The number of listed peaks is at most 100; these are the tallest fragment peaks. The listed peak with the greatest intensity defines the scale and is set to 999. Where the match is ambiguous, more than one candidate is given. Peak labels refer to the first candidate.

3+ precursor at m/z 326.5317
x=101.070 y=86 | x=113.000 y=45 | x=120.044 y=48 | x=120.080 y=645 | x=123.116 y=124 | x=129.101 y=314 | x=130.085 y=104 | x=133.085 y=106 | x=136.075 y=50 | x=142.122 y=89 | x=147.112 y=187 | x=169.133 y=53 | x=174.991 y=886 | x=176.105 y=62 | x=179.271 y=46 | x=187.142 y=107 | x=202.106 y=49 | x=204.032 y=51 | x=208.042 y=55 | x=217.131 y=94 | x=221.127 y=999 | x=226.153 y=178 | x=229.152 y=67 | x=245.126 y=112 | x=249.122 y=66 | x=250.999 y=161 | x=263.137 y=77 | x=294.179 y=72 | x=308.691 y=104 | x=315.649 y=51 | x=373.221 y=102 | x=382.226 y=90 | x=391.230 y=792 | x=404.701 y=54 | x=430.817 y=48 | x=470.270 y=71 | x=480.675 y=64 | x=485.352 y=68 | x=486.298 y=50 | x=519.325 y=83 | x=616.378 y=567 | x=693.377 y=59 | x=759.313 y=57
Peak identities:
immonium F	120.080
y1-H2O	129.101
y1-NH3	130.085
y1	147.112
a2	187.142
y2	294.179
y5^2+	308.691
y3-H2O	373.221
y6^2+	382.226
y3	391.230
int FPKP	470.270
y4	519.325
y5	616.378
Top hit: LTFPKPFK 99%
Calculated mass: 976.5746 Da; Mass error: -1.3 ppm; Share of listed intensity explained: 45%; Cleavages seen: 6 of 7; Stretches of unproven order: L1-T2

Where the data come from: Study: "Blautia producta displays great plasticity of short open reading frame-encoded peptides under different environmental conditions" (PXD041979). Sample source (organism): Blautia producta ATCC 27340 = DSM 2950. These conditions combined YCFA or BHI medium, different pH values and supplements (yeast extract, short-chain fatty acids or LPS). Full proteomes and low-molecular-weight fractions (after acidic or basic depletion of large proteins) were analysed by bottom-up proteomics, and two conditions were also analysed by top-down proteomics. Digestion protease: trypsin. Peptide fragmentation: HCD.